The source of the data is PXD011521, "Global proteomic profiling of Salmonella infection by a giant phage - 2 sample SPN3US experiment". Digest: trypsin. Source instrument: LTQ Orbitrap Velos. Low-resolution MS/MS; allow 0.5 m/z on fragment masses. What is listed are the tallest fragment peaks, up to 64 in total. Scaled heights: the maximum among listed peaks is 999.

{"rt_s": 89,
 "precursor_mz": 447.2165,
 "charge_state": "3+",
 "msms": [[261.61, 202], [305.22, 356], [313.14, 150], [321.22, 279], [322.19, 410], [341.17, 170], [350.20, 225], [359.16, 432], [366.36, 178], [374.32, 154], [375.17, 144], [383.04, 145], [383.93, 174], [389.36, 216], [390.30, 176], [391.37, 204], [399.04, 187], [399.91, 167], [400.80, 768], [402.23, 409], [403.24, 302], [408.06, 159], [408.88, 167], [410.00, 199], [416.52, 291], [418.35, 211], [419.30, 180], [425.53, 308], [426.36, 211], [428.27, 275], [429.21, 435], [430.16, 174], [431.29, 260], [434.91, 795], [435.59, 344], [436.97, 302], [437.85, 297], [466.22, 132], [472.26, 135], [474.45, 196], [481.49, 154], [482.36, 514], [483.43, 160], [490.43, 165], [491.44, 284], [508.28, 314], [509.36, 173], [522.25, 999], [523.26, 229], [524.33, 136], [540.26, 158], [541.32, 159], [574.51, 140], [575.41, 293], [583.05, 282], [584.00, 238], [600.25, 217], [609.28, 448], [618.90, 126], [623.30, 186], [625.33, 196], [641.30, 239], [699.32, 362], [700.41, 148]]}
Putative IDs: {"DGWLAGVTW(+31.99)FR": "90%"}
Modifications: dioxidation on W9
Chemical formula: C63H86N16O17
Precursor mass error: -6.0 ppm
Matched intensity: 33%
Precursor neutral mass: 1338.628 Da
Order not fixed by the main ion series: D1-W3, A5-G6, F10-R11
Explained peaks: 522.25 y3-H2O, 434.91 y7 2+, 400.80 b8 2+, 359.16 b3, 322.19 y2, 699.32 b7, 491.44 y8 2+, 641.30 y4, 523.26 y3-H2O iso1, 350.20 b7 2+, 600.25 b6, 341.17 b3-H2O or b7-H2O 2+, 540.26 y3, 700.41 b7 iso1, 472.26 b4